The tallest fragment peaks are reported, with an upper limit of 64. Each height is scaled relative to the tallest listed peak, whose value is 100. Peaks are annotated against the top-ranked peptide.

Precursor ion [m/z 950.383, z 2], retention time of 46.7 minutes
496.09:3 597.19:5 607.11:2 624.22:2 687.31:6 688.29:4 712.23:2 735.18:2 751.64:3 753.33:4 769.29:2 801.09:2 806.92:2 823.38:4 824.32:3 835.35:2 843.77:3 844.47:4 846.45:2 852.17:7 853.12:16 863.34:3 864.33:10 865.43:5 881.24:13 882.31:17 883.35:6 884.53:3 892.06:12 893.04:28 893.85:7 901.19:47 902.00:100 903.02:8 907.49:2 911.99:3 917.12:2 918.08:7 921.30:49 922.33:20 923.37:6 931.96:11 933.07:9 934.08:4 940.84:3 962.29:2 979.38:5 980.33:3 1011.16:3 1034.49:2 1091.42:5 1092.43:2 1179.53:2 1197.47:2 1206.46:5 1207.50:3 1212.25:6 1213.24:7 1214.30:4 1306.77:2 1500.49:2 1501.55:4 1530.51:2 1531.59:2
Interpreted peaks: y4+ at 496.09, y5+ at 624.22, y6+ at 753.33, y8+ at 921.30, y9+ at 1034.49, y10+ at 1091.42, y13+ at 1500.49, y15++ at 864.33, b9+ at 979.38, y8-H3PO4+ at 823.38, y14-H3PO4+ at 1501.55, b6-H3PO4+ at 597.19, b9-H3PO4+ at 881.24, b9-NH3+ at 962.29, b13-H3PO4+ at 1306.77, b15-H3PO4+ at 1530.51, p-H3PO4++ at 901.19, y8+ 13C at 922.33, b9+ 13C at 980.33, y10+ 13C at 1092.43
Suggested sequence: GDQVS[Phospho]QNGLPAEQGS[Phospho]PR
ID confidence: 0.99
Alternative assignments: -
Backbone bonds with an ion: 8 of 16; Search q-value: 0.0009; Protein match: Spectrin beta chain, non-erythrocytic 1 (Sptbn1, Q62261); Location: 2123-2139; Residues the ladder does not order: G1-D2, Q3-V4, S5-N7, P10-A11, G14-R17

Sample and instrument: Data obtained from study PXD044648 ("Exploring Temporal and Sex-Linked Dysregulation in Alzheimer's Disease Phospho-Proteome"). The specimen is from Mus musculus. Hippocampus lysed in 2% SDS with protease/phosphatase inhibitors, FASP digestion with LysC/trypsin, C18 desalting, TiO2 phosphopeptide enrichment; 300 ng injected, randomized; NanoAcquity UPLC with Orbitrap Elite LC-MS/MS. The proteins had been digested by trypsin. Spectra were recorded on LTQ Orbitrap Elite using CID fragmentation. Fragment m/z values are accurate only to about 0.5.